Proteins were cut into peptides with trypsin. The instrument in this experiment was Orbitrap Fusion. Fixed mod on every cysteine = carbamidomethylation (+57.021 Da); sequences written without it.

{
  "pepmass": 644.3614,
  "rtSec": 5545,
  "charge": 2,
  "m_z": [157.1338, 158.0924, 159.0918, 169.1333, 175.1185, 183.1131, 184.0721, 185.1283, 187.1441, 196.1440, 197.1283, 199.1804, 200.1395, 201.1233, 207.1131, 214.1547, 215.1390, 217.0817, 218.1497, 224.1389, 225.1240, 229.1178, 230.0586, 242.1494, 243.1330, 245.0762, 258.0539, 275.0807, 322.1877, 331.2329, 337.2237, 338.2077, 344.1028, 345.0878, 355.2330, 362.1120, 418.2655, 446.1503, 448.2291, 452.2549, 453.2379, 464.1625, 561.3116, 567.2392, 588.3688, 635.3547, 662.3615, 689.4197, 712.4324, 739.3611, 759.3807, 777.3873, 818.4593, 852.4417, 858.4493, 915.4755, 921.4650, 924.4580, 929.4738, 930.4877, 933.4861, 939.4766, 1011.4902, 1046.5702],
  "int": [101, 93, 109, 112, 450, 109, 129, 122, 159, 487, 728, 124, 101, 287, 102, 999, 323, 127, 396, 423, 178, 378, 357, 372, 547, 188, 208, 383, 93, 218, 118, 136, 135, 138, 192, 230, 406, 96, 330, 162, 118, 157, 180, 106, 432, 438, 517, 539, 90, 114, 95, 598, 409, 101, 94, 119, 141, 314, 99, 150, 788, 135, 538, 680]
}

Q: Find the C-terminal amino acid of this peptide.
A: K, lysine.

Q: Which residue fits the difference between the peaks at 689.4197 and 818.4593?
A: Between the peaks lies a gap of 129.0396, matching glutamate (E), for which the residue mass is 129.0426.

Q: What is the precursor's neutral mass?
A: By the relation M = (m/z − 1.00728) × 2, M is 1286.708 Da.

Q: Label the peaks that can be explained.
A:
m/z 157.1338: internal LA-CO
m/z 185.1283: internal LA
m/z 200.1395: y2-H2O
m/z 201.1233: y2-NH3
m/z 214.1547: a2
m/z 217.0817: internal DE-CO
m/z 218.1497: y2
m/z 224.1389: b2-H2O
m/z 225.1240: b2-NH3
m/z 229.1178: internal LD
m/z 242.1494: b2
m/z 245.0762: internal DE
m/z 331.2329: y3
m/z 337.2237: b3-H2O
m/z 338.2077: b3-NH3
m/z 355.2330: b3
m/z 418.2655: y4
m/z 453.2379: b4-NH3
m/z 588.3688: y6
m/z 635.3547: p-H2O++
m/z 689.4197: y7
m/z 739.3611: b7-H2O
m/z 818.4593: y8
m/z 852.4417: b8-H2O
m/z 915.4755: y9-H2O
m/z 933.4861: y9
m/z 939.4766: b9-H2O
m/z 1046.5702: y10

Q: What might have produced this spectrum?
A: QLLDETGLSLAK
Match confidence: confident

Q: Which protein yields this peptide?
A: Transcriptional regulator, MarR family (SPOA0452, Q5LLB8, Ruegeria pomeroyi), residues 35 to 46.

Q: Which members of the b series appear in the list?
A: b2 and b3.

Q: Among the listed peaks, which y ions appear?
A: y2, y3, y4, y6, y7, y8, y9 and y10.